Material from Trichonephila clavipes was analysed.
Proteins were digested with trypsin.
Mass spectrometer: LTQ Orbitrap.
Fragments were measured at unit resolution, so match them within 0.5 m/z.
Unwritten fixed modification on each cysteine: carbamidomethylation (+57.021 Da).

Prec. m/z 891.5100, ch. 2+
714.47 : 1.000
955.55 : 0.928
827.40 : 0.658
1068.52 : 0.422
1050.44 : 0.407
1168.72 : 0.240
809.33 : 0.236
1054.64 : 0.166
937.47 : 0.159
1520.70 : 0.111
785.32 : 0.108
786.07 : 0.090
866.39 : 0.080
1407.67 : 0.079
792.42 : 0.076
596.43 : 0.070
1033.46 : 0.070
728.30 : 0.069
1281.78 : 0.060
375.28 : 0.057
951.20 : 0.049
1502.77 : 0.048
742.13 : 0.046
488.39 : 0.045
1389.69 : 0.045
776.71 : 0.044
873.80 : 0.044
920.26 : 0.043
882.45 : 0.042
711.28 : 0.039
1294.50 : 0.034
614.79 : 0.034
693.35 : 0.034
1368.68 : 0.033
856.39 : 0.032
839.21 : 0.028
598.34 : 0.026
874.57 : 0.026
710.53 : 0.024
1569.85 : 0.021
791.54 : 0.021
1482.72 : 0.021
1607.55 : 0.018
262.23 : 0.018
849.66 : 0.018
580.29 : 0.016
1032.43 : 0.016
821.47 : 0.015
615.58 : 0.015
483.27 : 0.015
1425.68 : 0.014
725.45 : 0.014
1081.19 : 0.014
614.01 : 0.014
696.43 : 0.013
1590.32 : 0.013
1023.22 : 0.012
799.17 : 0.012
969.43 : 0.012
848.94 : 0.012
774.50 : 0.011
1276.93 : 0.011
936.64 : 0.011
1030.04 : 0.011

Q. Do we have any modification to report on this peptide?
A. None to report.

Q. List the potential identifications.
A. LVSGGSLNVGALPEIISR
Assignment confidence: firm
Competing matches: n/a

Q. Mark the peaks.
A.
* 262.23 = y2
* 375.28 = y3
* 488.39 = y4
* 596.43 = b7-H2O
* 710.53 = b8-H2O
* 711.28 = b8-NH3
* 714.47 = y6
* 728.30 = b8
* 742.13 = y15²⁺
* 785.32 = y16²⁺
* 809.33 = b9-H2O or y7-H2O
* 827.40 = y7 or b9
* 866.39 = b10-H2O
* 882.45 = p-H2O²⁺
* 937.47 = b11-H2O or y9-H2O
* 955.55 = y9
* 1050.44 = b12-H2O
* 1054.64 = y10
* 1068.52 = b12
* 1168.72 = y11
* 1281.78 = y12
* 1368.68 = y13
* 1389.69 = b15-H2O
* 1482.72 = y15
* 1502.77 = b16-H2O
* 1520.70 = b16
* 1569.85 = y16

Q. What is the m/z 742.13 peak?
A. The ion y15²⁺ accounts for m/z 742.13: the last 15 residues (GGSLNVGALPEIISR), charge 2+.

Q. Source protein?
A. Major ampullate spidroin 3C variant 1 (MaSp3C1, A0A8X7BMM6), residues 1940 to 1957.

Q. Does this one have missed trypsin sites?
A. Count: 0.